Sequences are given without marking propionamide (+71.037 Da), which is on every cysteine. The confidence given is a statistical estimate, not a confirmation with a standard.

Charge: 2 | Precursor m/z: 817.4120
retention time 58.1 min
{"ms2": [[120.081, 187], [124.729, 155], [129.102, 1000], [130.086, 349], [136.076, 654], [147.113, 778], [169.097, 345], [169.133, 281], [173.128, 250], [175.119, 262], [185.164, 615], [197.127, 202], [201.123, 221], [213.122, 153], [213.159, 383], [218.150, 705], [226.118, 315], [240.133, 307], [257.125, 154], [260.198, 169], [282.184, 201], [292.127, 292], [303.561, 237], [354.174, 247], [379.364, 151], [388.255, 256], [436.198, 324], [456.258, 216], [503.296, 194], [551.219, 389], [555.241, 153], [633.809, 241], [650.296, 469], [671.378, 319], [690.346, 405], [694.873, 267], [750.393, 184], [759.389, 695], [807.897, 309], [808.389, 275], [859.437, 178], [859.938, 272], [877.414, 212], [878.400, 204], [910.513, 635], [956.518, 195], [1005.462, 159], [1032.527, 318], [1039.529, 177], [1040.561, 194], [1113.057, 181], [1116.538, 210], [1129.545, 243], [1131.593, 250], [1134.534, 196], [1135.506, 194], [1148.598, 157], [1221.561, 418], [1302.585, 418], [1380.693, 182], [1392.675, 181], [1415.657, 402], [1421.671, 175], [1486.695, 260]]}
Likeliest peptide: LVSLSEQNLVDCSR (99%)
Precursor mass error: -2.9 ppm | Cleavages seen: 9 of 13 | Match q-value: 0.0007 | Neutral mass: 1632.809 Da
Peak labels: 175.119 -> y1, 185.164 -> a2, 213.159 -> b2, 282.184 -> b3-H2O, 436.198 -> y3, 551.219 -> y4, 650.296 -> y5, 877.414 -> y7, 1005.462 -> y8, 1134.534 -> y9, 1221.561 -> y10, 1421.671 -> y12

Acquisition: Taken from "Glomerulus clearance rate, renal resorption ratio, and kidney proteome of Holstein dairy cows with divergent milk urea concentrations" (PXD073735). The biological material was derived from Bos taurus. Conditions of this sample: strain: German Holstein; material: kidney cortex and medulla; medium: total mixed ration, 15% crude protein. Protease used: trypsin. Note that the instrument was Q Exactive HF.